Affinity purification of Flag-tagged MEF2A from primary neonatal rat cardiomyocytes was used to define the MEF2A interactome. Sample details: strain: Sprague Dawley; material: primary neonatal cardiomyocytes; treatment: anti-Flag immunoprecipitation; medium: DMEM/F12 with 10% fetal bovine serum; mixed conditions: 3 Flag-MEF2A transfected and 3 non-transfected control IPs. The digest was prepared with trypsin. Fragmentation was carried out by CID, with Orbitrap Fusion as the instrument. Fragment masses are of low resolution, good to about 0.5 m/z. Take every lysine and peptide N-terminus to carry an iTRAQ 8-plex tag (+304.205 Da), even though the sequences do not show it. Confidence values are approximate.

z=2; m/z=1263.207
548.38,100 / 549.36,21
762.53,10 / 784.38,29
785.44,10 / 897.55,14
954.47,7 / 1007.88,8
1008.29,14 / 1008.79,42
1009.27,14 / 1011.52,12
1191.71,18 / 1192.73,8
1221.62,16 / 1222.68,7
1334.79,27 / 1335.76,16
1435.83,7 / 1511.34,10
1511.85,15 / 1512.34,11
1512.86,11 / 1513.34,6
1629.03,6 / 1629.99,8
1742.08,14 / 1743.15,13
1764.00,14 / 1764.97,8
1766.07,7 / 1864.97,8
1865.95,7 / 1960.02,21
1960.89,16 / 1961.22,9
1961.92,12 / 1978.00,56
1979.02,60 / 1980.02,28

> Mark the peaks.
548.38 (y2), 549.36 (y2 isotope), 762.53 (y4), 784.38 (b5), 785.44 (b5 isotope), 897.55 (b6), 954.47 (b7), 1011.52 (b8), 1191.71 (y8), 1192.73 (y8 isotope), 1221.62 (b10), 1222.68 (b10 isotope), 1334.79 (b11), 1335.76 (b11 isotope), 1435.83 (b12), 1629.03 (y13), 1629.99 (y13 isotope), 1742.08 (y14), 1743.15 (y14 isotope), 1764.00 (b15), 1764.97 (b15 isotope), 1864.97 (b16), 1865.95 (b16 isotope), 1960.02 (b17-H2O), 1960.89 (b17-H2O isotope), 1978.00 (b17), 1979.02 (b17 isotope)

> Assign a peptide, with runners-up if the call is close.
GSYGDLGGPIITTQVTIPK
Probability: 99%

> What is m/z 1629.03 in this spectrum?
The ion y13 gives the peak at m/z 1629.03; it corresponds to the last 13 residues (GGPIITTQVTIPK), charge 1+.